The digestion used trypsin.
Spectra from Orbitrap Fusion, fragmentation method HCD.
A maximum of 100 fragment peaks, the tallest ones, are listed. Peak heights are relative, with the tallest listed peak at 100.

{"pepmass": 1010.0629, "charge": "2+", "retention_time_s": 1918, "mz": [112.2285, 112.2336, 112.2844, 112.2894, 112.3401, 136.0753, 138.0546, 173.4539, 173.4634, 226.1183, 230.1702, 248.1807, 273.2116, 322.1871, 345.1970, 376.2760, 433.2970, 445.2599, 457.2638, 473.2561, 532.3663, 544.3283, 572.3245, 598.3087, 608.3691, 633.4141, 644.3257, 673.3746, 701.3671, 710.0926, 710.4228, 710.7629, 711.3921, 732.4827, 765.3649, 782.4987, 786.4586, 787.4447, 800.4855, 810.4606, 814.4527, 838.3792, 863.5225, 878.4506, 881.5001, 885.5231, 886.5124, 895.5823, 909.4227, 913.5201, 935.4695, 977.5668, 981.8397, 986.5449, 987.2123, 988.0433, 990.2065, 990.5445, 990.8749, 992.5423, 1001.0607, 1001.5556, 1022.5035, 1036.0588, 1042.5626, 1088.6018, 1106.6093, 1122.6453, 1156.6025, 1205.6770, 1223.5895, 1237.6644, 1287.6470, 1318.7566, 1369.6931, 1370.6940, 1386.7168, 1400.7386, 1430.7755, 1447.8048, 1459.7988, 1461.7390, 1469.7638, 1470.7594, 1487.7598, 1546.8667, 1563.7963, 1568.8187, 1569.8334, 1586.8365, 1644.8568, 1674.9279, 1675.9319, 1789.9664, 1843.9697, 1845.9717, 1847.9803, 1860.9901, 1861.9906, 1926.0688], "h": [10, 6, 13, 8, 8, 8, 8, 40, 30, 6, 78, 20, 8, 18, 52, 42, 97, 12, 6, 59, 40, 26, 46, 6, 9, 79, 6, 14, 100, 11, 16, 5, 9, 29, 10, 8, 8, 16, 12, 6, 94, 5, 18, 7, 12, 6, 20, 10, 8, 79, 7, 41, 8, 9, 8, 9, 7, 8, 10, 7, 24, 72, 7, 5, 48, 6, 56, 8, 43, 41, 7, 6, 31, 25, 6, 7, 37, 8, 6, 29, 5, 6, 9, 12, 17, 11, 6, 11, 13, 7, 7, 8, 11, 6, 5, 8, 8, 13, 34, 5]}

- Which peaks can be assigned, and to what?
  376.2760 [y1] | 433.2970 [y2] | 532.3663 [y3] | 633.4141 [y4] | 732.4827 [y5] | 863.5225 [y6] | 977.5668 [y7] | 1106.6093 [y8] | 1205.6770 [y9] | 1318.7566 [y10] | 1447.8048 [y11] | 1546.8667 [y12] | 1674.9279 [y13] | 345.1970 [b1] | 473.2561 [b2] | 572.3245 [b3] | 701.3671 [b4] | 814.4527 [b5] | 913.5201 [b6] | 1042.5626 [b7] | 1156.6025 [b8] | 1287.6470 [b9] | 1386.7168 [b10] | 1487.7598 [b11] | 1586.8365 [b12] | 1088.6018 [y8-H2O] | 1430.7755 [y11-NH3] | 1369.6931 [b10-NH3] | 1469.7638 [b11-H2O] | 1568.8187 [b12-H2O] | 445.2599 [a2] | 544.3283 [a3] | 673.3746 [a4] | 786.4586 [a5] | 885.5231 [a6] | 1001.0607 [prec-H2O²⁺] | 1001.5556 [prec-NH3²⁺] | 230.1702 [tag ion] | 1370.6940 [b10-NH3 isotope] | 1470.7594 [b11-H2O isotope] | 1569.8334 [b12-H2O isotope] | 1675.9319 [y13 isotope]

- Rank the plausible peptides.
  [TMT6plex]-DQVELVENMVTVGK[TMT6plex] (99%)